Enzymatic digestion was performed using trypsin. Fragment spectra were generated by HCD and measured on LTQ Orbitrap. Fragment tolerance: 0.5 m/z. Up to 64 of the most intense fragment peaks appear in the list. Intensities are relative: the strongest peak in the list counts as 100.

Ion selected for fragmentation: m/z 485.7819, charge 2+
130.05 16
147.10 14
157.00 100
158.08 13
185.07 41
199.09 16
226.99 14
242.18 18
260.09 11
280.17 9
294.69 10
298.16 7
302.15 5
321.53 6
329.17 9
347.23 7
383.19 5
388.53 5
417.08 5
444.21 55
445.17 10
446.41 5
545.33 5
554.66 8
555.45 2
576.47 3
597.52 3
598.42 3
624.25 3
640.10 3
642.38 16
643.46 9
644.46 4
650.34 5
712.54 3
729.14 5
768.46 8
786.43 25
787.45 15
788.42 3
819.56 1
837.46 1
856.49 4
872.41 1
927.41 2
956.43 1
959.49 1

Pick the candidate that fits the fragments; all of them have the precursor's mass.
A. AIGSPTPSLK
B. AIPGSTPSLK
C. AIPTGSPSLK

A, which is AIGSPTPSLK.

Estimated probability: 0.99
Labelled peaks: 130.05 -> y1-NH3, 147.10 -> y1, 157.00 -> a2, 185.07 -> b2, 242.18 -> b3, 260.09 -> y2, 329.17 -> b4, 347.23 -> y3, 444.21 -> y4, 445.17 -> y4 M+1, 545.33 -> y5, 624.25 -> b7, 642.38 -> y6, 643.46 -> y6 M+1, 768.46 -> y8-H2O, 786.43 -> y8, 787.45 -> y8 M+1